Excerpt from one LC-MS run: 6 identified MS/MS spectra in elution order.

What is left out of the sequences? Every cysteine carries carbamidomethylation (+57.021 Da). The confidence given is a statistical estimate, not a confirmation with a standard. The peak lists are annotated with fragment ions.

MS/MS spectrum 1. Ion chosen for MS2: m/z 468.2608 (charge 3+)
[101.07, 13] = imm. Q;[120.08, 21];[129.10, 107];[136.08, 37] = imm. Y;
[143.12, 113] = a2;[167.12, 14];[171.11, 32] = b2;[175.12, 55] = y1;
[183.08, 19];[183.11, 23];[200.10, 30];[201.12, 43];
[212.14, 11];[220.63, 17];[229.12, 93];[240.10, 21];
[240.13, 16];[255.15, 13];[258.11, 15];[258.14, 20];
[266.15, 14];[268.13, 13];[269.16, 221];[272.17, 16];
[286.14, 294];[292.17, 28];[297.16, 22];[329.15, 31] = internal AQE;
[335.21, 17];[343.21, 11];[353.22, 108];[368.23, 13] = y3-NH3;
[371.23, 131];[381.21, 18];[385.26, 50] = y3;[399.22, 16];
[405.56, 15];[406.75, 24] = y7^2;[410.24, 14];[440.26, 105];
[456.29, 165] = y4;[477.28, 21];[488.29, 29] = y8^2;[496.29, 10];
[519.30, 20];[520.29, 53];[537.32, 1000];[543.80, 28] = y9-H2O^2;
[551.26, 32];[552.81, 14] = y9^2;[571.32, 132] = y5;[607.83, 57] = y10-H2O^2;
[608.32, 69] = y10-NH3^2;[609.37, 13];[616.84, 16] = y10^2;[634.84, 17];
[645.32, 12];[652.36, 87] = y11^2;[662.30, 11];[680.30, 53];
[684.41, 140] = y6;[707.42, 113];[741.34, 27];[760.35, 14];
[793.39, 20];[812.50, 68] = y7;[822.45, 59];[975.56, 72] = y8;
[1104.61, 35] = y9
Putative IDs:
1. VAQEYKIDAPIR [very high, 98%]
Theoretical neutral mass: 1401.7616 Da

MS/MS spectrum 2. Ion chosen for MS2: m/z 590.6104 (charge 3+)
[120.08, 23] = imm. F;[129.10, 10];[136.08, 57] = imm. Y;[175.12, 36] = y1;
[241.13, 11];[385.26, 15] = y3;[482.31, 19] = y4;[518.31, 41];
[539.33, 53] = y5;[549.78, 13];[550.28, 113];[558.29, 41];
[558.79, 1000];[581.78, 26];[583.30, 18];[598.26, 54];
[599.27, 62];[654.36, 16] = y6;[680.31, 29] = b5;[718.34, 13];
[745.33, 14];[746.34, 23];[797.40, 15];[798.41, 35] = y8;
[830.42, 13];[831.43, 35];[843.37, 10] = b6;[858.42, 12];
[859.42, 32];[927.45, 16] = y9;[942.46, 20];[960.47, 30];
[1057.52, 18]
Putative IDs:
1. KM(+15.99)EQFYEGSDGPPLR [very high, 99%]
Theoretical neutral mass: 1768.8090 Da

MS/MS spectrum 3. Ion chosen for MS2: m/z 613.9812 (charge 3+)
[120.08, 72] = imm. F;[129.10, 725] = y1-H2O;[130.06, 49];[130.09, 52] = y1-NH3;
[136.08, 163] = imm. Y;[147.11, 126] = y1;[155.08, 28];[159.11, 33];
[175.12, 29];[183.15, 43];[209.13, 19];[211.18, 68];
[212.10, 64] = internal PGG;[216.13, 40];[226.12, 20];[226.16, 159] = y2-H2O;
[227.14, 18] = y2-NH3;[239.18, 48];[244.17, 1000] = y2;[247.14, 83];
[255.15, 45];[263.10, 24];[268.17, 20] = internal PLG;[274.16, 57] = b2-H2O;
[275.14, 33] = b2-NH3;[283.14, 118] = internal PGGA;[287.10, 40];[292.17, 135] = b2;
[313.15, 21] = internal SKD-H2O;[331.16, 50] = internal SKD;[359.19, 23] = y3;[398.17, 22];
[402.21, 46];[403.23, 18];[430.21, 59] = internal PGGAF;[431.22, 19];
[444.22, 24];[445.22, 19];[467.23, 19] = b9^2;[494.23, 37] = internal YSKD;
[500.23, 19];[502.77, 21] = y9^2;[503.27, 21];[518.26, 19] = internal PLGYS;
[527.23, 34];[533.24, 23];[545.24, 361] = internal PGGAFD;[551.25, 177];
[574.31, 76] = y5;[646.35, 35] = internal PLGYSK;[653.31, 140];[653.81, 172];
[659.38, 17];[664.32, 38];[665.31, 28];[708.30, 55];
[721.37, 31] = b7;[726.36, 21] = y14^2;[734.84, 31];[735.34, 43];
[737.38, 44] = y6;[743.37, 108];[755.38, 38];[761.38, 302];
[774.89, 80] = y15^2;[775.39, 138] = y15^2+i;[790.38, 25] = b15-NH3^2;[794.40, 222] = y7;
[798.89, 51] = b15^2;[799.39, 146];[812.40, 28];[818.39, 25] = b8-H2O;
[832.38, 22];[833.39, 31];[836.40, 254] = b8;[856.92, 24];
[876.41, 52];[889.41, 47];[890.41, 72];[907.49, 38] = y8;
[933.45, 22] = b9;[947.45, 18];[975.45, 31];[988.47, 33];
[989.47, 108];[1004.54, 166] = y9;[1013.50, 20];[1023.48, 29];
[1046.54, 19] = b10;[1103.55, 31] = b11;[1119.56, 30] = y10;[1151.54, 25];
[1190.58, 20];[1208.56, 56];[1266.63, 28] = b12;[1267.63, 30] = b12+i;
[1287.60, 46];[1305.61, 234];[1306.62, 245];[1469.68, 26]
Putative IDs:
1. KYPGGAFDPLGYSKDPK [very high, 99%]
Theoretical neutral mass: 1838.9203 Da

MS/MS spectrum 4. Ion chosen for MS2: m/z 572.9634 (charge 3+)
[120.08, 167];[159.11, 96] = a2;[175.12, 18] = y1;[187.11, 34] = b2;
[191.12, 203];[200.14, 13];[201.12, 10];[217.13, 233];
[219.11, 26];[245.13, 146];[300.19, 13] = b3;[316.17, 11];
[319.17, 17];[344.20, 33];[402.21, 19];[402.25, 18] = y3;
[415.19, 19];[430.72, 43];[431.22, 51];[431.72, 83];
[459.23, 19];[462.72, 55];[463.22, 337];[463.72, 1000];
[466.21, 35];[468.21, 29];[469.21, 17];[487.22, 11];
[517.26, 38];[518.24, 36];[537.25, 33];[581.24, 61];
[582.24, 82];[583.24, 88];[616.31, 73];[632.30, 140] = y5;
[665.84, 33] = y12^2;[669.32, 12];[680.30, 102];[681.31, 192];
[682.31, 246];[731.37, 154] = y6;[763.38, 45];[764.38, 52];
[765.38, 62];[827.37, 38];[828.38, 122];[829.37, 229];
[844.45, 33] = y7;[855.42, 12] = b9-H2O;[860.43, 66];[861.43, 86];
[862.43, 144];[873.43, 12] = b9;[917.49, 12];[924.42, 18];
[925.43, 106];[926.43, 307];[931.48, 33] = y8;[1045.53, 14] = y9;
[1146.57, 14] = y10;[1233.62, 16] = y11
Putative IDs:
1. SVLSPSTNSLVDDQVR [high, 90%]
Theoretical neutral mass: 1715.8690 Da
Further peaks fit a co-eluting peptide: AFPFVDM(+15.99)SGR/2 at m/z 571.77, with 219.11 (b2); 316.17 (b3); 319.17 (y3); 466.21 (y4); 581.24 (y5); 680.30 (y6); 827.37 (y7); 924.42 (y8)

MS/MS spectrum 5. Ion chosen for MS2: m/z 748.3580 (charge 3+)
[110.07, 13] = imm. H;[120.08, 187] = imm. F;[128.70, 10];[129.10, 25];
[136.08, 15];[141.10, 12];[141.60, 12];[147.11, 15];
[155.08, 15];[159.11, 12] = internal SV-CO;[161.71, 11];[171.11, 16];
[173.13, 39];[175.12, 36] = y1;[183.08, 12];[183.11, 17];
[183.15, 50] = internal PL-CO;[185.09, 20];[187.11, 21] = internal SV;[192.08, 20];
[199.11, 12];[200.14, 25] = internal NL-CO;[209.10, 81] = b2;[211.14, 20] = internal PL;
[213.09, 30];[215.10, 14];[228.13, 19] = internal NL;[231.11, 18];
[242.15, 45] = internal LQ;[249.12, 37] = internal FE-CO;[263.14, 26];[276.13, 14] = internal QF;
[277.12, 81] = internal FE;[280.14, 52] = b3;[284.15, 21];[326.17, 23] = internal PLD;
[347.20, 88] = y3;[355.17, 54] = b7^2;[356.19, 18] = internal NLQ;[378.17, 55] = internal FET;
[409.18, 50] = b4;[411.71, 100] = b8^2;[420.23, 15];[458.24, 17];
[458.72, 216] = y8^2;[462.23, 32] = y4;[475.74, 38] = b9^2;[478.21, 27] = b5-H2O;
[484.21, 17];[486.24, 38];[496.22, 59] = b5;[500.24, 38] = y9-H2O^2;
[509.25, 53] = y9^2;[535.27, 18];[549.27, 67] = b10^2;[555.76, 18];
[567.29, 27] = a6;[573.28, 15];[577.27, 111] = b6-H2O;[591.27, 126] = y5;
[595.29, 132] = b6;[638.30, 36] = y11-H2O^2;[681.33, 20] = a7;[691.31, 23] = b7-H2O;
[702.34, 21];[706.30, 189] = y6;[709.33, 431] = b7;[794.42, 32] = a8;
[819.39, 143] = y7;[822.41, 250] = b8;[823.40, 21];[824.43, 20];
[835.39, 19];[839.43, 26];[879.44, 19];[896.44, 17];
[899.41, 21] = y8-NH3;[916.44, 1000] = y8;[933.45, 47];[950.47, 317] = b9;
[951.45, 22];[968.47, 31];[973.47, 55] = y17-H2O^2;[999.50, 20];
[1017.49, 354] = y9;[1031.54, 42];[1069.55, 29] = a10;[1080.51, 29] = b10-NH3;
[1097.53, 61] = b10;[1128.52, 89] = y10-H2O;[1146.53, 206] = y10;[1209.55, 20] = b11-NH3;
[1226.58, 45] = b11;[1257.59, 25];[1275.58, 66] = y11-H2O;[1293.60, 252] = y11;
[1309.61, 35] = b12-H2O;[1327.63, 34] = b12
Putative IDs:
1. AHAESVNLQFETPLDEDTAR [very high, 99%]
Theoretical neutral mass: 2242.0502 Da

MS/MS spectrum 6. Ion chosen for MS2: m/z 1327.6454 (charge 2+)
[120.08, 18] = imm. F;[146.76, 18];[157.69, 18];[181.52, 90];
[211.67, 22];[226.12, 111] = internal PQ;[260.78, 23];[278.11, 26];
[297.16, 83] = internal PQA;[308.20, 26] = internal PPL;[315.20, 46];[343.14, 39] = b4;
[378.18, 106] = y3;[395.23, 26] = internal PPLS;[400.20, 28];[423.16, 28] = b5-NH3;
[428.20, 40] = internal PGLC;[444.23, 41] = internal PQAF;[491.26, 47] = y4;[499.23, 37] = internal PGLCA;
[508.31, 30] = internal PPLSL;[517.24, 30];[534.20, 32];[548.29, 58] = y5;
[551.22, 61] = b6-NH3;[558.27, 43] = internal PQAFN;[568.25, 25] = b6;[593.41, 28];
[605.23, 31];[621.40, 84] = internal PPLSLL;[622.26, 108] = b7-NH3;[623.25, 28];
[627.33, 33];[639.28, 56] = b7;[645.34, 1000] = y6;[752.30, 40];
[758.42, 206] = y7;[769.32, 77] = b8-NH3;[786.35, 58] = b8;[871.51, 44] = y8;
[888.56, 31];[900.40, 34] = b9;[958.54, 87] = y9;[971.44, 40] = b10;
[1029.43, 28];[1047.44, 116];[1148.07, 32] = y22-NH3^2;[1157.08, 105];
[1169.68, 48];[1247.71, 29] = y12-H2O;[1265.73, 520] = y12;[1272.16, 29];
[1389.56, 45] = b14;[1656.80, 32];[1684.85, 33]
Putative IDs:
1. NGGNPQAFNATDSDPPLSLLPGLCAK [very high, 99%]
Theoretical neutral mass: 2653.2806 Da

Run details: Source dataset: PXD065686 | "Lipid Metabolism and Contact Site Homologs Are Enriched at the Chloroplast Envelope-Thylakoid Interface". Sample: Lathyrus oleraceus. The study asks how lipids move from the chloroplast envelope to the thylakoid membrane, testing for direct membrane contacts. Pea chloroplast membranes were split into inner envelope and thylakoid fractions and then separated on continuous sucrose gradients. Serial gradient fractions were profiled by proteomics to find proteins enriched in an intermediate-density membrane population. Pea chloroplasts were lysed, and membranes were separated on discontinuous then continuous sucrose gradients. Fractions were TCA-precipitated, gel-loaded and digested in-gel with trypsin. Peptides were run by nano-LC-MS/MS on a CSH C18 column with an Orbitrap Eclipse and searched with Mascot. Digest: trypsin. The instrument used was Orbitrap Eclipse.